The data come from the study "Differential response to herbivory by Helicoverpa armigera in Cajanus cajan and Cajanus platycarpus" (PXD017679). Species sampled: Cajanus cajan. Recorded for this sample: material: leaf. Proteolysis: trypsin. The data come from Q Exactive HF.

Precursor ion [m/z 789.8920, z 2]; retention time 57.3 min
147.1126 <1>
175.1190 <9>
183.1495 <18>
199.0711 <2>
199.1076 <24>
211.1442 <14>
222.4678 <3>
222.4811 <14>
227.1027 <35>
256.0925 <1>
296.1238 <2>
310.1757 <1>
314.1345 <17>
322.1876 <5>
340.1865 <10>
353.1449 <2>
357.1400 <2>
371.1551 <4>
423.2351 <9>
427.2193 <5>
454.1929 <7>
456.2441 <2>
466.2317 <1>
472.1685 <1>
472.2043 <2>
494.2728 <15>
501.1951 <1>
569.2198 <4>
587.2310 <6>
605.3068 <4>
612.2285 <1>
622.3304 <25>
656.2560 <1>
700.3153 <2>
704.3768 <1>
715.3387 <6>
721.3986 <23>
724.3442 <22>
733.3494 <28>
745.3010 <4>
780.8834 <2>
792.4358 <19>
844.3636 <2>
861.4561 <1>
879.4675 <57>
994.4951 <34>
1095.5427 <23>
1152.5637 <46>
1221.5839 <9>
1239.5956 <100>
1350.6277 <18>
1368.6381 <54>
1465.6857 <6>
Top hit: LPESGTDSAVQATFR (confidence 99%)
Formula: C67H107N19O25
Precursor error: +0.6 ppm
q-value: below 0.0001
From protein: Uncharacterized protein (KK1_010387, A0A151TVQ5)
Taxon: Cajanus cajan
Precursor neutral mass: 1577.769 Da
Residues the ladder does not order: none
Labelled peaks:
y1: 175.1190
a2: 183.1495
int PE-CO: 199.1076
b2: 211.1442
int PE: 227.1027
int PES-H2O: 296.1238
int PES: 314.1345
y2: 322.1876
b3: 340.1865
int PESG: 371.1551
y3: 423.2351
b4: 427.2193
b5-H2O: 466.2317
int PESGT: 472.2043
y4: 494.2728
int PESGTD: 587.2310
y5-NH3: 605.3068
y5: 622.3304
b7: 700.3153
y6-NH3: 704.3768
y6: 721.3986
y14-H2O(2+): 724.3442
y14(2+): 733.3494
prec-H2O(2+): 780.8834
y7: 792.4358
y8-H2O: 861.4561
y8: 879.4675
y9: 994.4951
y10: 1095.5427
y11: 1152.5637
y12-H2O: 1221.5839
y12: 1239.5956
y13-H2O: 1350.6277
y13: 1368.6381
y14: 1465.6857